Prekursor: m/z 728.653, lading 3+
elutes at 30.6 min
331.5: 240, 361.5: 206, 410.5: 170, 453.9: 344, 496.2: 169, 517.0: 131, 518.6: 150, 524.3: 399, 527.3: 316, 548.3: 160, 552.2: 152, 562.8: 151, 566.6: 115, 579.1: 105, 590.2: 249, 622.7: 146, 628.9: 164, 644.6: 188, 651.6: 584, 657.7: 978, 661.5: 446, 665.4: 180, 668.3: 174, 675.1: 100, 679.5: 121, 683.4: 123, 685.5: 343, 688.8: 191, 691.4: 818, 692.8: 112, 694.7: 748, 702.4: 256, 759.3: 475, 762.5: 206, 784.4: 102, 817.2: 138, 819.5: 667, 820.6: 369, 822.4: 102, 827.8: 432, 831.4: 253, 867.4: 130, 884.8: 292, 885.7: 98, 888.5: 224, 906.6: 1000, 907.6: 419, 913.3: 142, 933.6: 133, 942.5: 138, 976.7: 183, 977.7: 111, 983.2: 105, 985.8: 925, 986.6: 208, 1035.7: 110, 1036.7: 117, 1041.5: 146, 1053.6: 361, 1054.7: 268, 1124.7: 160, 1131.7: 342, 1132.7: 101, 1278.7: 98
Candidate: LTSDNHGATYAFSGTHYWR [0.99]
Modifications: none
Monoisotopic mass: 2182.9821 Da
Matched intensity: 66%
Cleavages seen: 14 of 18
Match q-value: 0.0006
Protein match: Hemopexin (HPX, P02790)
Protein positions: 266-284
Protein's organism: Homo sapiens
Labelled peaks:
m/z 331.5: y(4)^2+
m/z 361.5: y(2)
m/z 410.5: y(6)^2+
m/z 453.9: y(7)^2+
m/z 524.3: y(3)
m/z 527.3: y(8)^2+
m/z 562.8: y(9)^2+
m/z 566.6: b(11)^2+
m/z 644.6: y(10)^2+
m/z 657.7: y(17)^3+
m/z 661.5: y(4)
m/z 668.3: b(6)
m/z 683.4: b(13)^2+
m/z 691.4: y(18)^3+
m/z 759.3: y(13)^2+
m/z 762.5: y(5)
m/z 819.5: y(6)
m/z 820.6: y(6) iso1
m/z 827.8: y(14)^2+
m/z 831.4: b(16)^2+
m/z 884.8: y(15)^2+
m/z 888.5: y(7)-H2O
m/z 906.6: y(7)
m/z 907.6: y(7) iso1
m/z 976.7: y(17)-H2O^2+
m/z 985.8: y(17)^2+
m/z 1053.6: y(8)
m/z 1054.7: y(8) iso1
m/z 1124.7: y(9)
m/z 1131.7: b(11)
m/z 1132.7: b(11) iso1
m/z 1278.7: b(12)

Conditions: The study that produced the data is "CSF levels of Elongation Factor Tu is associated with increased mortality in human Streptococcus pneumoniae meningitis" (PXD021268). Species: Homo sapiens. Conditions of this sample: material: cerebrospinal fluid; clinical group: pneumococcal meningitis; time: hospital admission, before antibiotics. Proteins were digested with trypsin. MS/MS on LTQ Orbitrap, fragmentation by CID. The fragment scans are low resolution (about ±0.5 m/z).